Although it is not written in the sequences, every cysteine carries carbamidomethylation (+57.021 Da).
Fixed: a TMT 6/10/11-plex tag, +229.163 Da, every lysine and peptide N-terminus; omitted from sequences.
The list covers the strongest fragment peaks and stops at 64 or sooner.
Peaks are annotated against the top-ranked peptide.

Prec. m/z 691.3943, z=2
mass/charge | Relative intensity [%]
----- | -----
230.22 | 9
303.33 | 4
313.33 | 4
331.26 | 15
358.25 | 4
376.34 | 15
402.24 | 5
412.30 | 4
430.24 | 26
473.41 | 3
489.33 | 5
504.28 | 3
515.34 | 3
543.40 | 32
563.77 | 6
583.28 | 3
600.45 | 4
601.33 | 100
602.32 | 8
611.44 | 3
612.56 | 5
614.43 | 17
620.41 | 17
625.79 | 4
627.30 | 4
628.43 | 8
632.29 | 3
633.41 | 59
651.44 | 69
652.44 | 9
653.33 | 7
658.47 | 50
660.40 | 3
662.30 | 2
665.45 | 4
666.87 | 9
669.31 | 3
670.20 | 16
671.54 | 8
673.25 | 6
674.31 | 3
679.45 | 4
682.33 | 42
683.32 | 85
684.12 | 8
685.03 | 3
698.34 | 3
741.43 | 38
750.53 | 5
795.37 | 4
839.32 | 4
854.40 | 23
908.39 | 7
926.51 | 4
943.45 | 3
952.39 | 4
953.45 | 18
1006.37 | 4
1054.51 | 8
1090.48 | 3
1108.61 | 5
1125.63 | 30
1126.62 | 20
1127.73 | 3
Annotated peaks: 376.34 [y1 +K], 504.28 [y2 +Q], 601.33 [y3 +P], 331.26 [b1 +T], 430.24 [b2 +V], 543.40 [b3 +L], 614.43 [b4 +A], 358.25 [y1-H2O], 741.43 [y5-H3PO4], 412.30 [b2-H2O], 303.33 [a1], 402.24 [a2], 515.34 [a3], 682.33 [parent-H2O++], 602.32 [y3 isotope]
Possible peptides: {"TVLAS[+79.9663]PQK": 0.99}
Modified residues: phosphorylation on S5; Chemical formula: C53[13C]8H107N12[15N]2O19P; Theoretical neutral mass: 1380.7784 Da; Error: -3.1 ppm; Matched intensity: 35%; From protein: S-adenosylmethionine decarboxylase proenzyme (AMD1, P17707); Taxon: Homo sapiens; Neutral mass: 1380.774 Da; Order not shown by the fragments: none

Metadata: Sample species: Homo sapiens. The sample: strain: HEK293T; material: cells; extract: phosphopeptide enrichment (Fe-NTA); fraction: 6. Proteins were proteolysed with trypsin. Acquired on Orbitrap Fusion Lumos with CID. MS2 resolution: low (0.5 m/z tolerance).